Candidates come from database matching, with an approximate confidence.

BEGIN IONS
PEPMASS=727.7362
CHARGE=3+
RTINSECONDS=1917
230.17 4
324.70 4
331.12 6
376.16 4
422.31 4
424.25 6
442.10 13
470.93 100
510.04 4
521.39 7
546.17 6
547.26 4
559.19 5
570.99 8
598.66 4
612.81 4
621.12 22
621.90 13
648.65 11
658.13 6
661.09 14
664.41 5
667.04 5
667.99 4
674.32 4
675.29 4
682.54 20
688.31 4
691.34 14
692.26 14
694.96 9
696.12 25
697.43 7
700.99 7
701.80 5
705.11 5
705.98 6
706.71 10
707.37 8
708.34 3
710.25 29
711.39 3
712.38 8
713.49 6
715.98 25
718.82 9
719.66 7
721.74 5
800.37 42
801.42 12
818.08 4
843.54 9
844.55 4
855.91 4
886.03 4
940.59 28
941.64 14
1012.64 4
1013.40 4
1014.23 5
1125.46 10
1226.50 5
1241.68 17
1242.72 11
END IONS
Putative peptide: [+229.1629]-QSNVAAPGDATPPAEK[+42.0106]K[+229.1629]
Estimated confidence: 99%
Elemental formula: C89[13C]8H159N23[15N]2O31; Monoisotopic mass: 2180.1843 Da; Precursor mass error: +1.1 ppm; Intensity explained: 51%; Bond coverage: 6 of 16; From protein: Serine/threonine-protein phosphatase 1 regulatory subunit 10 (PPP1R10, Q96QC0); Protein positions: 246-262
Explained peaks:
* 376.16 = y1
* 843.54 = y5
* 422.31 = y5^2
* 940.59 = y6
* 470.93 = y6^2
* 521.39 = y7^2
* 691.34 = y11^2
* 559.19 = b3
* 800.37 = b6
* 570.99 = b10^2
* 1241.68 = b11
* 621.12 = b11^2
* 682.54 = y11-H2O^2
* 712.38 = b5-NH3
* 661.09 = b12-H2O^2
* 801.42 = b6 isotope
* 844.55 = y5 isotope
* 941.64 = y6 isotope
* 1242.72 = b11 isotope

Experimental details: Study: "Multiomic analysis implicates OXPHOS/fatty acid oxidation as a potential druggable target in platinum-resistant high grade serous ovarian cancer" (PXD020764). Source organism: Homo sapiens. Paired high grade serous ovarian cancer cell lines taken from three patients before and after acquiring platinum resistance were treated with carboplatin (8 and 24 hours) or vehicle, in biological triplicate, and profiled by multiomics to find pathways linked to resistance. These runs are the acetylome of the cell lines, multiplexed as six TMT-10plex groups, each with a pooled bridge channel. The sample: material: cells; health: high grade serous ovarian cancer; extract: acetyl-lysine peptide enrichment (acetylome); multiplexed conditions: cell line pairs (platinum-sensitive and resistant), carboplatin 8 h, 24 h or vehicle, plus bridge channel. Enzyme: trypsin. Fragmentation was carried out by CID, with Orbitrap Fusion as the instrument. Expect fragment mass errors of up to 0.5 m/z.